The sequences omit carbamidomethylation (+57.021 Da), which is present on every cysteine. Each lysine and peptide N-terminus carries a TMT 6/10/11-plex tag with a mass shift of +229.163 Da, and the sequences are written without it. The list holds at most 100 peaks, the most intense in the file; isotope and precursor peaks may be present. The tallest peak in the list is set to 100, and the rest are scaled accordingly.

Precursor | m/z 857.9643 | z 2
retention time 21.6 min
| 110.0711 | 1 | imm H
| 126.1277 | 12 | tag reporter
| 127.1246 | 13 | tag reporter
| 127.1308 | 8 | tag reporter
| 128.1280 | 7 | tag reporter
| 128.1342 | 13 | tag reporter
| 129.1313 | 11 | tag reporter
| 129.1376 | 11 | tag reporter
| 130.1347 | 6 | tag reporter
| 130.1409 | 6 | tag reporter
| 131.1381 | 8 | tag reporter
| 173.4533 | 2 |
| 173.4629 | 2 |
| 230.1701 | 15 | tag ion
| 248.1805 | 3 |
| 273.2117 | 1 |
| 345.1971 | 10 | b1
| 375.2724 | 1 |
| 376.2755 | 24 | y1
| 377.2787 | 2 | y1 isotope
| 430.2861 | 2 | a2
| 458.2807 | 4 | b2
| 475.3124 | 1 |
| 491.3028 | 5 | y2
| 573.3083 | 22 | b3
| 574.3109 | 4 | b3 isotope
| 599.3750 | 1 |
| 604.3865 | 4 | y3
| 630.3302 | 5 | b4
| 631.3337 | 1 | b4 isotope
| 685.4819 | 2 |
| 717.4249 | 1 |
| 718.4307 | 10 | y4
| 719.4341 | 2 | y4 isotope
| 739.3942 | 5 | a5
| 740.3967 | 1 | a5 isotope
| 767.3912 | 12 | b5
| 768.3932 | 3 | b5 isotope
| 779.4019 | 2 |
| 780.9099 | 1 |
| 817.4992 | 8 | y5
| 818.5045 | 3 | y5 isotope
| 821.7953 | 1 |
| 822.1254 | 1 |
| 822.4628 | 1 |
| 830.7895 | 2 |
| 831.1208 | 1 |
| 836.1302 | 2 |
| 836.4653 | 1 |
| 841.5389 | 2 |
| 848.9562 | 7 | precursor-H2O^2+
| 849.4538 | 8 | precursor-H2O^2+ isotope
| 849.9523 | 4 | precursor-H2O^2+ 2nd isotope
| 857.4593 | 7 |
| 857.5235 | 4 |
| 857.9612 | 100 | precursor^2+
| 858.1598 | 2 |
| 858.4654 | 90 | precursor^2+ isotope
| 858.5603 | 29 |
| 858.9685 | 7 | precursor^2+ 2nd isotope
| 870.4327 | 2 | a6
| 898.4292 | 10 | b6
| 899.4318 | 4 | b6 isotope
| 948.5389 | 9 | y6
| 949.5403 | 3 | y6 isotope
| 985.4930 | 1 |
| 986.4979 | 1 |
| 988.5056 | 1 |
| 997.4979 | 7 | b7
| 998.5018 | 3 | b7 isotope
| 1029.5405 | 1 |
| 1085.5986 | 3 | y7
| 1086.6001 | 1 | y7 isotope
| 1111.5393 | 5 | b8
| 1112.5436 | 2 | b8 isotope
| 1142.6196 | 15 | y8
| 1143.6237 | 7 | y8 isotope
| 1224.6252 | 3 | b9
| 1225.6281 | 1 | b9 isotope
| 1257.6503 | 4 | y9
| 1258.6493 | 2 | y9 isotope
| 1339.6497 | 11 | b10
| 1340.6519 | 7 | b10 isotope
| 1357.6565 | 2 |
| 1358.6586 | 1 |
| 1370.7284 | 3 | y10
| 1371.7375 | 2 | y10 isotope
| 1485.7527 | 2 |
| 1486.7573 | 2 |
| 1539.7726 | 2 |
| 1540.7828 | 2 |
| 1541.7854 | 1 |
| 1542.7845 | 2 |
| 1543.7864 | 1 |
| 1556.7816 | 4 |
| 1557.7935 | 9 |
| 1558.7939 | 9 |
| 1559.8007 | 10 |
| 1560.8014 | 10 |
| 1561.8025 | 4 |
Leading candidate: DIDGHMVNLDK, 99%
Mods: only the fixed ones | Formula: C68[13C]8H125N17[15N]2O23S | Calculated mass: 1713.9126 Da | Mass error: +0.9 ppm | Matched intensity: 81% | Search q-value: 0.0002 | Organism: Homo sapiens | Measured neutral mass: 1713.914 Da | Order not fixed by the main ion series: none

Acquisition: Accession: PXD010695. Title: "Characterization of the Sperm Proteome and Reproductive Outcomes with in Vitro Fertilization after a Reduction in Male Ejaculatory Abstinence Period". Sample origin: Homo sapiens. Conditions of this sample: material: sperm from semen; clinical group: normal. Cleaved with trypsin. Precursors were fragmented using HCD; instrument: Orbitrap Fusion.